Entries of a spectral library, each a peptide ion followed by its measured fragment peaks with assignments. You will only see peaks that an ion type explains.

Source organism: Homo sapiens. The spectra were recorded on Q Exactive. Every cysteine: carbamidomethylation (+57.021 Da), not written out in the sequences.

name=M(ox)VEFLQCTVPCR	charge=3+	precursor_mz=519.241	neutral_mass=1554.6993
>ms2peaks
[120.081,19] immonium F
[133.043,17] immonium C(cam)
[175.118,27] y1
[216.604,17] y3++
[219.116,17] a2
[247.110,16] b2
[318.122,4] y2-NH3
[335.148,4] y2
[376.152,22] b3
[415.174,15] y3-NH3
[432.201,100] y3
[459.222,8] b4-CH4SO
[495.223,5] a4
[523.221,32] b4
[531.270,22] y4
[572.307,6] b5-CH4SO
[608.317,5] a5
[632.322,38] y5
[636.305,15] b5
[792.342,23] y6
Confidence: firm, 99%

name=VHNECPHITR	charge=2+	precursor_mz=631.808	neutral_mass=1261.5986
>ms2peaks
[102.055,5] immonium E
[110.071,43] immonium H
[175.119,22] y1
[209.139,24] a2
[237.135,86] b2
[252.109,9] internal HN
[276.165,7] y2
[351.178,13] b3
[389.250,3] y3
[480.222,6] b4
[573.756,13] y9-NH3++
[582.273,71] y9++
[640.246,4] b5
[783.393,20] y6
[912.435,28] y7
[1009.443,10] y8-NH3
[1026.478,100] y8
Confidence: firm, 99%

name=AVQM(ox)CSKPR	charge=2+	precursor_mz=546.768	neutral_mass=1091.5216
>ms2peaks
[84.045,20] immonium Q-NH3
[84.081,14] immonium K-NH3
[101.071,58] immonium Q
[143.118,100] a2
[171.112,60] b2
[175.119,11] y1
[272.171,59] y2
[299.170,17] b3
[400.264,15] y3
[429.713,22] y7-CH4SO++
[452.707,61] y7-H2O++
[453.204,85] y7-NH3++
[461.717,49] y7++
[487.299,18] y4
[511.246,23] y8++
[514.770,57] parent-CH4SO++
[647.331,44] y5
[730.360,21] y6-CH4SO
[794.356,34] y6
[858.419,22] y7-CH4SO
[922.419,26] y7
Confidence: firm, 99%